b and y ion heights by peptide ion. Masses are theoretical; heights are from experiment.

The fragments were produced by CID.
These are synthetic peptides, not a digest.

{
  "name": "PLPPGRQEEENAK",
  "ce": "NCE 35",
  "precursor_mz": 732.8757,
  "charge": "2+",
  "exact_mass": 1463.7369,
  "peak_list": [[211.144,1,"b2"],[308.197,1,"b3"],[332.193,1,"y3"],[360.164,1,"y6++"],[461.235,2,"y4"],[462.271,2,"b5"],[502.244,1,"y8++"],[502.762,1,"b9++"],[567.283,1,"b10++"],[579.281,5,"y10++"],[590.278,5,"y5"],[624.304,2,"b11++"],[627.807,100,"y11++"],[659.823,4,"b12++"],[684.349,9,"y12++"],[719.321,3,"y6"],[746.431,1,"b7"],[875.473,2,"b8"],[1003.480,1,"y8"],[1004.516,2,"b9"],[1060.502,2,"y9"],[1133.559,2,"b10"],[1157.555,3,"y10"],[1247.601,1,"b11"],[1254.607,5,"y11"],[1318.639,3,"b12"]]
}

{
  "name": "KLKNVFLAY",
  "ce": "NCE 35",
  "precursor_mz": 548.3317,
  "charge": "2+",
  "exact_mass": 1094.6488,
  "peak_list": [[182.081,30,"y1"],[242.186,5,"b2"],[253.118,33,"y2"],[292.200,2,"b5++"],[365.734,2,"b6++"],[366.202,5,"y3"],[370.281,4,"b3"],[422.276,8,"b7++"],[457.795,100,"b8++"],[484.284,4,"y8++"],[484.324,4,"b4"],[513.271,9,"y4"],[583.393,18,"b5"],[612.339,1,"y5"],[726.382,1,"y6"],[730.461,18,"b6"],[843.545,64,"b7"],[854.477,9,"y7"],[914.582,39,"b8"],[967.561,13,"y8"]]
}

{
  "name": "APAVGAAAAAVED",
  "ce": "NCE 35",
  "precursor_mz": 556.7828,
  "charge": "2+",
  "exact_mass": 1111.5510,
  "peak_list": [[169.097,1,"b2"],[240.134,2,"b3"],[263.087,29,"y2"],[339.203,7,"b4"],[362.156,19,"y3"],[396.224,6,"b5"],[433.193,24,"y4"],[467.261,14,"b6"],[504.230,15,"y5"],[538.298,47,"b7"],[575.267,9,"y6"],[609.336,13,"b8"],[646.304,6,"y7"],[680.373,31,"b9"],[717.341,2,"y8"],[751.410,44,"b10"],[774.363,10,"y9"],[850.478,100,"b11"],[873.431,2,"y10"],[944.468,1,"y11"],[979.521,10,"b12"],[1041.521,1,"y12"]]
}

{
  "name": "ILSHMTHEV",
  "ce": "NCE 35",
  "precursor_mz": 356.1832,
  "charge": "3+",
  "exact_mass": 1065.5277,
  "peak_list": [[118.086,1,"y1"],[226.137,2,"b4++"],[227.175,8,"b2"],[243.121,1,"y4++"],[247.129,1,"y2"],[291.657,1,"b5++"],[308.642,2,"y5++"],[314.207,1,"b3"],[342.181,1,"b6++"],[377.171,6,"y6++"],[384.188,1,"y3"],[410.710,2,"b7++"],[420.687,93,"y7++"],[451.266,1,"b4"],[475.232,6,"b8++"],[477.229,100,"y8++"],[485.235,5,"y4"],[582.307,1,"b5"],[616.276,3,"y5"],[683.354,1,"b6"],[753.335,1,"y6"],[820.413,1,"b7"],[840.367,1,"y7"]]
}

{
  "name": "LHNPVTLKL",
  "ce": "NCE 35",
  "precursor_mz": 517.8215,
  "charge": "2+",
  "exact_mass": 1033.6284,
  "peak_list": [[251.150,84,"b2"],[260.197,12,"y2"],[281.161,1,"b5++"],[287.202,1,"y5++"],[331.685,1,"b6++"],[335.729,1,"y6++"],[365.193,36,"b3"],[373.281,5,"y3"],[388.227,1,"b7++"],[452.274,24,"b8++"],[461.279,65,"y8++"],[474.329,9,"y4"],[561.314,9,"b5"],[573.397,1,"y5"],[662.362,8,"b6"],[670.450,54,"y6"],[775.446,51,"b7"],[784.493,100,"y7"],[903.541,3,"b8"],[921.552,2,"y8"]]
}

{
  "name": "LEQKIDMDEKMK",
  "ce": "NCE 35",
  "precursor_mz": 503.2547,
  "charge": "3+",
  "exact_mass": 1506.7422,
  "peak_list": [[147.113,1,"y1"],[203.628,1,"y3++"],[243.134,25,"b2"],[268.149,6,"y4++"],[278.153,3,"y2"],[306.689,1,"b5++"],[325.663,2,"y5++"],[364.203,4,"b6++"],[371.193,4,"b3"],[391.183,30,"y6++"],[406.248,5,"y3"],[429.723,2,"b7++"],[448.696,7,"y7++"],[487.237,7,"b8++"],[499.287,1,"b4"],[505.238,1,"y8++"],[535.291,12,"y4"],[551.758,2,"b9++"],[569.286,16,"y9++"],[612.372,3,"b5"],[615.805,23,"b10++"],[633.315,100,"y10++"],[650.318,16,"y5"],[681.326,9,"b11++"],[697.836,51,"y11++"],[727.398,22,"b6"],[781.358,9,"y6"],[858.439,2,"b7"],[896.385,6,"y7"],[973.466,6,"b8"],[1009.469,4,"y8"],[1102.509,2,"b9"],[1137.564,1,"y9"],[1230.604,1,"b10"]]
}

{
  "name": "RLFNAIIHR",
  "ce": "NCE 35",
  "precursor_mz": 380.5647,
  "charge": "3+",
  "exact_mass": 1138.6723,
  "peak_list": [[156.593,3,"y2++"],[175.119,5,"y1"],[209.134,1,"b3++"],[213.135,10,"y3++"],[266.156,2,"b4++"],[269.677,11,"y4++"],[270.192,11,"b2"],[301.674,12,"b5++"],[305.195,3,"y5++"],[312.178,24,"y2"],[358.216,5,"b6++"],[362.217,1,"y6++"],[414.758,1,"b7++"],[417.261,4,"b3"],[425.262,100,"y3"],[483.288,4,"b8++"],[492.293,1,"y8++"],[531.304,19,"b4"],[538.346,13,"y4"],[602.341,58,"b5"],[609.383,2,"y5"],[715.425,10,"b6"],[723.426,1,"y6"],[828.509,1,"b7"]]
}